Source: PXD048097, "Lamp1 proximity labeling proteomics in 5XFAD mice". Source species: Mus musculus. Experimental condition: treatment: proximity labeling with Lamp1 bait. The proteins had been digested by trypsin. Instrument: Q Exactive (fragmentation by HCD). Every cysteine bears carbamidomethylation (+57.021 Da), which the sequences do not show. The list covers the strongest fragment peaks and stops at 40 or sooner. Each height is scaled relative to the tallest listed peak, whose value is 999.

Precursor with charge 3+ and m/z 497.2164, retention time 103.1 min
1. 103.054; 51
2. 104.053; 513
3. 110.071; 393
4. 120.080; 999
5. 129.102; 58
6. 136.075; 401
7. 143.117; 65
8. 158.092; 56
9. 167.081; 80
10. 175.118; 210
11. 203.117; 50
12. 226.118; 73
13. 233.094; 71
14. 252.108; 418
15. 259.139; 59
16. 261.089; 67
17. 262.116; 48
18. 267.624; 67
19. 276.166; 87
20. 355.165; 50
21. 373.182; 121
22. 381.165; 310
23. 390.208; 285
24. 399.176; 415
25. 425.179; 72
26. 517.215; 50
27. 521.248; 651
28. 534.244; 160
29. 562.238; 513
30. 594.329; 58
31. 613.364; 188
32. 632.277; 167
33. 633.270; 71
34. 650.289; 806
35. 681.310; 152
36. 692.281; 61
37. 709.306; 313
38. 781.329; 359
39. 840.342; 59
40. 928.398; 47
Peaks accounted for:
ion	m/z
Imm-M	104.053
Imm-H	110.071
Imm-F	120.080
Imm-Y	136.075
y1-NH3	158.092
y1	175.118
int ME-CO	233.094
b2	252.108
y2-NH3	259.139
int ME	261.089
int NF	262.116
y2	276.166
y3-NH3	373.182
b3-H2O	381.165
y3	390.208
b3	399.176
int NFY	425.179
y4	521.248
a4	534.244
b4	562.238
y5-H2O	632.277
y5	650.289
a5	681.310
b5-NH3	692.281
b5	709.306
y6	781.329
b6	840.342
y7	928.398
Shortlist:
#1 HNFYFMEMNTR (secure)
Modifications: none | Molecular formula: C66H92N18O18S2 | Theoretical neutral mass: 1488.6278 Da | Precursor mass error: -0.3 ppm | Bonds covered: 9 of 10 | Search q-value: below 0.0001 | Source protein: Methylcrotonoyl-CoA carboxylase subunit alpha, mitochondrial (Mccc1, Q99MR8) | Residues: 325-335 | Organism: Mus musculus | Measured neutral mass: 1488.627 Da